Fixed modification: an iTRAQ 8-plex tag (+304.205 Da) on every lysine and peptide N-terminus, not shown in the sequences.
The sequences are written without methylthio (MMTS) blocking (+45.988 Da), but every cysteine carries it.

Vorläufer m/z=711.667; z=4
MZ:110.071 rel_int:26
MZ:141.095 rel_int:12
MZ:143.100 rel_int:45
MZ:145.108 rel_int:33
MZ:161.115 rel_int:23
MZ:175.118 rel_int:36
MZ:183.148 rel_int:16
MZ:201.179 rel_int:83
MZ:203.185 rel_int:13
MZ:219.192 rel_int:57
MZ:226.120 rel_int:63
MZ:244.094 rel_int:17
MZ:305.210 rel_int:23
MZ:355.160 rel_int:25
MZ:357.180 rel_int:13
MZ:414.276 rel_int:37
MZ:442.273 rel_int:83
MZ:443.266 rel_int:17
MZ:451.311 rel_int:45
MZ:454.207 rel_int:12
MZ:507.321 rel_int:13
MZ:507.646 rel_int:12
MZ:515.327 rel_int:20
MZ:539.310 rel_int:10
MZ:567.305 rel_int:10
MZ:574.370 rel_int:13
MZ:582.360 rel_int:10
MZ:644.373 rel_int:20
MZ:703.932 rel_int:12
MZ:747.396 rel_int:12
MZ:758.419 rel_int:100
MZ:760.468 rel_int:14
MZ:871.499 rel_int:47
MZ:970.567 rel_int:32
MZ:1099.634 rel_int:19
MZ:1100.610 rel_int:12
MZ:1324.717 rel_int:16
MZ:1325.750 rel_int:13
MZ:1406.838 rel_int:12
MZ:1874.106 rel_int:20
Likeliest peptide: HPIKHQGLPQEVLNENLLR
Confidence in the match: 0.99
Lower-ranked matches: none
Mods: only the fixed ones | Theoretical neutral mass: 2842.6391 Da | Explained intensity: 58% | Bond coverage: 10 of 18 | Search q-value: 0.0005 | Order not shown by the fragments: P2-G7, P9-Q10, N16-L18
Interpreted peaks: [(758.419, "y6+"), (442.273, "b1+"), (226.120, "int(PQ)"), (871.499, "y7+"), (414.276, "a1+"), (175.118, "y1+"), (970.567, "y8+"), (110.071, "immonium H"), (355.160, "int(PQE)"), (305.210, "cleaved tag"), (515.327, "y4+"), (1874.106, "b11+"), (644.373, "y5+"), (244.094, "int(NE)"), (1324.717, "y11+"), (760.468, "b8++"), (507.321, "b8+++"), (357.180, "int(QEV)"), (703.932, "b7++"), (1406.838, "b7+"), (582.360, "b10+++")]

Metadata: The sample comes from Homo sapiens. Conditions of this sample: strain: Calu-3; material: cells. Protease for the digest: trypsin. MS instrument: TripleTOF 5600.